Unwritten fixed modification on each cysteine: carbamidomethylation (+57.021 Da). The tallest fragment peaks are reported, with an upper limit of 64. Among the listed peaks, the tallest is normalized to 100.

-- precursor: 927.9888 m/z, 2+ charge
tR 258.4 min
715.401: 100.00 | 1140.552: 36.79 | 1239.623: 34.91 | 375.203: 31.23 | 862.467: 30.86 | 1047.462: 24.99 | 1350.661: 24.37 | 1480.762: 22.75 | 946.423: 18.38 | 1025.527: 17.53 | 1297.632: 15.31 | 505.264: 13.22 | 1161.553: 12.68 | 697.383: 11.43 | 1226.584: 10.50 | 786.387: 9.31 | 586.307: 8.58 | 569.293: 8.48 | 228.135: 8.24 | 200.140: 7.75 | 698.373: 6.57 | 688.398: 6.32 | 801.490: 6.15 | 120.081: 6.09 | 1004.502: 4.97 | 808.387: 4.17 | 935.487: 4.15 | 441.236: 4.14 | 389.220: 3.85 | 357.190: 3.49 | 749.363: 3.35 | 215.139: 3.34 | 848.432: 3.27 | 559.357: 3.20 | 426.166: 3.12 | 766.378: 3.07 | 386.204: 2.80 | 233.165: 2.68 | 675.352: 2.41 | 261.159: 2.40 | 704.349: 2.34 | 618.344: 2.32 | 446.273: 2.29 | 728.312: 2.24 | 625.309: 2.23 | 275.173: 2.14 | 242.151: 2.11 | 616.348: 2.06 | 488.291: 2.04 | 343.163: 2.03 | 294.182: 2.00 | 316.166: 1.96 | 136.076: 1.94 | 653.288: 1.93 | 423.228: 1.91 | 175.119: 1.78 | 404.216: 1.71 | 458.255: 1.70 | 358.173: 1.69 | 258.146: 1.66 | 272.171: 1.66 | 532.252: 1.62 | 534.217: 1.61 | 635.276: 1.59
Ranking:
1) NLFIQVDYFPLTEQK, near certain
Mods: none | Molecular formula: C88H131N19O25 | Error: +3.6 ppm | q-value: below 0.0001 | Order not shown by the fragments: N1-L2, Q14-K15
Annotation: 275.173 is y2+, 404.216 is y3+, 505.264 is y4+, 618.344 is y5+, 862.467 is y7+, 1025.527 is y8+, 1239.623 is y10+, 1480.762 is y12+, 228.135 is b2+, 375.203 is b3+, 488.291 is b4+, 616.348 is b5+, 715.401 is b6+, 1140.552 is b9+, 258.146 is y2-NH3+, 386.204 is y3-H2O+, 697.383 is y6-H2O+, 423.228 is y7-NH3++, 1350.661 is y11-NH3+, 675.352 is y11-H2O++, 357.190 is b3-H2O+, 358.173 is b3-NH3+, 698.373 is b6-NH3+, 200.140 is a2+, 215.139 is LT internal, 233.165 is LF-CO internal, 242.151 is IQ internal, 261.159 is LF internal, 343.163 is QVD internal, 389.220 is FIQ internal, 426.166 is DYF internal, 441.236 is PLTE internal, 569.293 is PLTEQ internal, 120.081 is Imm-F, 136.076 is Imm-Y

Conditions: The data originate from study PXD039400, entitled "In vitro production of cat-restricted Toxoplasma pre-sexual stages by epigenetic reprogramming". Organisms in this study: Homo sapiens and Toxoplasma gondii RH. The sample: strain: RH AP2XII-1 mAID / AP2XI-2 mAID; material: infected human foreskin fibroblast cells; genotype: AP2XII-1 and AP2XI-2 conditional double knockdown (auxin-inducible degron); treatment: indole-3-acetic acid (AP2 depletion); time: 48 h; medium: DMEM with 10% fetal bovine serum. Peptides were generated by digestion with trypsin. What were the spectra measured on? Q Exactive HF.